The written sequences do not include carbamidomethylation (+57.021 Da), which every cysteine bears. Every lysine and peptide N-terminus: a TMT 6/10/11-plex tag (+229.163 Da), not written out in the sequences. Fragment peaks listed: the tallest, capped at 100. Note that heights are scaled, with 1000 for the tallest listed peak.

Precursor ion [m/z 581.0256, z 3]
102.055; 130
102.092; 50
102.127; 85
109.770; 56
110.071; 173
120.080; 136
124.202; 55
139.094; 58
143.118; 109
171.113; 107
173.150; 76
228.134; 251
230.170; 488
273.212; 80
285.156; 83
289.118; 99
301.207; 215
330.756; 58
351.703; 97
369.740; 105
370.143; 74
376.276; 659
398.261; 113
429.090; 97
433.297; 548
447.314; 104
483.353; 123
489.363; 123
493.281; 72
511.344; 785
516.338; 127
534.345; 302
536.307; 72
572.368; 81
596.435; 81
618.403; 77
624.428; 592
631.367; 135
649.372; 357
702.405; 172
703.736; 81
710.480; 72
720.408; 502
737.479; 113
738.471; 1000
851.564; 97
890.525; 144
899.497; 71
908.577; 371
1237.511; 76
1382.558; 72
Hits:
1. APIINIGIADTGK - near certain, 99%
Mods: only the fixed ones | Chemical formula: C73[13C]8H139N17[15N]2O22 | Precursor neutral mass: 1740.055 Da | Residues whose order the peaks leave open: I6-G7
Explained peaks: 376.276 (y1), 433.297 (y2), 534.345 (y3), 649.372 (y4), 720.408 (y5), 301.207 (b1), 398.261 (b2), 511.344 (b3), 624.428 (b4), 738.471 (b5), 908.577 (b7), 516.338 (y3-H2O), 631.367 (y4-H2O), 702.405 (y5-H2O), 351.703 (y5-H2O(2+)), 273.212 (a1), 483.353 (a3), 596.435 (a4), 710.480 (a5), 143.118 (int IG-CO), 171.113 (int IG), 228.134 (int IN), 285.156 (int NIG), 230.170 (cleaved tag)

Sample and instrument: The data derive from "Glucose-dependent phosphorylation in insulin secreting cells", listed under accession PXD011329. Species sampled: Rattus norvegicus. Sample conditions: strain: INS-1E; material: cell lysate; medium: Krebs-Ringer bicarbonate HEPES buffer; multiplexed conditions: high glucose 16.7 mM and low glucose 2.5 mM at 5, 30 and 60 min. The protease here was trypsin. Instrument: LTQ Orbitrap Elite.